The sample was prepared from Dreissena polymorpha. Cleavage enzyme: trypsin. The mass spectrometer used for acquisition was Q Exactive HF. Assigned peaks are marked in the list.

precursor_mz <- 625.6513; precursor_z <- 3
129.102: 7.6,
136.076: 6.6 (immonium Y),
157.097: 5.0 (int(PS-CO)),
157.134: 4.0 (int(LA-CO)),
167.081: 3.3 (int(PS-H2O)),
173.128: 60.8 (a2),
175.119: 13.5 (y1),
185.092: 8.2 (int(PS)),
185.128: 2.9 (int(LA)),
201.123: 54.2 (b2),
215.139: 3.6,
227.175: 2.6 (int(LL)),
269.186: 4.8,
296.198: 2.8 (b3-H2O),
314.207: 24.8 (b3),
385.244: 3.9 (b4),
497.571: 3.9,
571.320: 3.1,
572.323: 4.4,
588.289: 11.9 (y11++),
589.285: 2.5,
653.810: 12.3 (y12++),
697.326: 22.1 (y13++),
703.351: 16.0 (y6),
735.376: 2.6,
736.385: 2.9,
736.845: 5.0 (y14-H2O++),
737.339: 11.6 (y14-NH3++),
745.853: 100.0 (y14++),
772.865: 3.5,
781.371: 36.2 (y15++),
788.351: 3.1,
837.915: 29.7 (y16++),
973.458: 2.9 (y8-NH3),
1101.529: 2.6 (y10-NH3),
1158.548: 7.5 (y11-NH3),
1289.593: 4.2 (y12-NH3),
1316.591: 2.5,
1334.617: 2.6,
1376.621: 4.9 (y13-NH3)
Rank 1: SLLAPSMGGAMRPGPYNR
Match confidence: 0.90
Other possibilities: -
Modifications: none; Monoisotopic mass: 1873.9291 Da; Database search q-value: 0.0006; Organism: Dreissena polymorpha; Order not fixed by the main ion series: S1-L2, G8-R12, P13-N17